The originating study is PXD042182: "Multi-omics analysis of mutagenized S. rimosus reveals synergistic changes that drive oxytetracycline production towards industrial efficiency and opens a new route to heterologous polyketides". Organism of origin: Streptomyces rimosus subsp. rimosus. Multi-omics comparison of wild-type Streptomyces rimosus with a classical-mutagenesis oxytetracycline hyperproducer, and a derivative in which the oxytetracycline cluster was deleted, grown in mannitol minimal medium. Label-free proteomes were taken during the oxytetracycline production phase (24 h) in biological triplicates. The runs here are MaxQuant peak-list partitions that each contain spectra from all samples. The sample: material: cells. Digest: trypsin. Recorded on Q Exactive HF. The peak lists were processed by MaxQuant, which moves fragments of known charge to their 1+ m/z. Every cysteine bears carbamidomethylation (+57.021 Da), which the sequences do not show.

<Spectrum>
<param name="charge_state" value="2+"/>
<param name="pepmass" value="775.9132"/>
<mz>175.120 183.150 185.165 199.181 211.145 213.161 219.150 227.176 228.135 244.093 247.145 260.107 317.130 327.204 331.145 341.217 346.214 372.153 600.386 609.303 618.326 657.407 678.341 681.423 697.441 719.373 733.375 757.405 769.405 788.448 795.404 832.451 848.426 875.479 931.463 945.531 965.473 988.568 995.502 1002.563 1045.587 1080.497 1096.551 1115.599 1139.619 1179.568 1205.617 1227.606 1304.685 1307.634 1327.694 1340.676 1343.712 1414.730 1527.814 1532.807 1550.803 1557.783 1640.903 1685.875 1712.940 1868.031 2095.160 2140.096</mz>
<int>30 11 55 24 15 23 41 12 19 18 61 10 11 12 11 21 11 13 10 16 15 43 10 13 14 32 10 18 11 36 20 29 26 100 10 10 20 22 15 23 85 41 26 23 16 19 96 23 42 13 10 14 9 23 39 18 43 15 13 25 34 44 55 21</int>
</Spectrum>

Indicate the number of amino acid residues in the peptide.
15 amino acid residues.

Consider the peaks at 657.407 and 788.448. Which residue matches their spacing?
A residue mass of 131.040, that of methionine (M), matches the observed gap of 131.041.

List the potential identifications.
VFVCGLSMGGALALR
Certainty: 99%

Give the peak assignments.
y(1)+ = 175.120; a(2)+ = 219.150; b(2)+ = 247.145; int VCG = 317.130; int CGL = 331.145; b(3)+ = 346.214; y(6)+ = 600.386; y(7)+ = 657.407; y(8)+ = 788.448; y(9)+ = 875.479; y(10)+ = 988.568; y(11)+ = 1045.587; y(12)+ = 1205.617; y(13)+ = 1304.685

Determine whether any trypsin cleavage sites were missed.
Missed sites: 0.

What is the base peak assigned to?
mz=875.479; ion=y(9)+; description=the last 9 residues (SMGGALALR), charge 1+

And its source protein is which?
Thermostable monoacylglycerol lipase (SRIMR7_30395, A0ABY3Z827), residues 87 to 101.

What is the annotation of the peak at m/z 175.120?
Ion y(1)+ is the peak at m/z 175.120: the last residue (R), charge 1+.